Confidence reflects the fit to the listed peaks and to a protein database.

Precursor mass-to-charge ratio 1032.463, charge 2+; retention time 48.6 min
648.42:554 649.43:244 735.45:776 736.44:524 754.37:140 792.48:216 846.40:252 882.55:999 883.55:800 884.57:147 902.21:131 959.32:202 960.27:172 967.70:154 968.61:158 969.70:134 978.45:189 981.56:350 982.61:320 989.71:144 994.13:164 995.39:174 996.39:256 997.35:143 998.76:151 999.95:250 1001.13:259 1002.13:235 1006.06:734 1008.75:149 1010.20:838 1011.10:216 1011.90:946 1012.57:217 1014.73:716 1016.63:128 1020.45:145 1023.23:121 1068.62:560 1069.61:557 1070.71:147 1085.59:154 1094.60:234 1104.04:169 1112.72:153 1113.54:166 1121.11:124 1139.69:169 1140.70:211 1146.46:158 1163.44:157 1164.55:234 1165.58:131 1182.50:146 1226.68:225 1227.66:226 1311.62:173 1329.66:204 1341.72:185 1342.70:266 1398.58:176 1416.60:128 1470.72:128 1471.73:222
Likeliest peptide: FDSN[Deamidated]EEDSASVFSPSFGLK
Probability correct: 85%
Modifications: deamidation on N4; Chemical formula: C91H130N20O35; Calculated mass: 2062.9007 Da; Intensity explained: 33%; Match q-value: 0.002; Organism: Homo sapiens; Measured neutral mass: 2062.911 Da; Residues the ladder does not order: F1-E5, P14-K19
Fragment assignments:
* 882.55 = y8
* 735.45 = y7
* 1068.62 = y10
* 648.42 = y6
* 981.56 = y9
* 996.39 = b9
* 649.43 = y6 isotope
* 1164.55 = b11-H2O
* 1226.68 = y12
* 1329.66 = b12
* 978.45 = b9-H2O
* 1341.72 = y13
* 1398.58 = b13-H2O
* 1311.62 = b12-H2O
* 1139.69 = y11
* 1182.50 = b11
* 997.35 = b9 isotope
* 1165.58 = b11-H2O isotope
* 1416.60 = b13
* 1470.72 = y14

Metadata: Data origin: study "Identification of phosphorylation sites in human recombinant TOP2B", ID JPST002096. Sample species: Homo sapiens. Sample conditions: strain: HEK293 (protein source); material: recombinant deubiquitinated TOP2B protein, gel band; method: nano C18 LC-MS/MS, LTQ-Orbitrap Velos Pro, CID top-10. Digest: trypsin. MS/MS fragmentation: CID. Expect fragment mass errors of up to 0.5 m/z.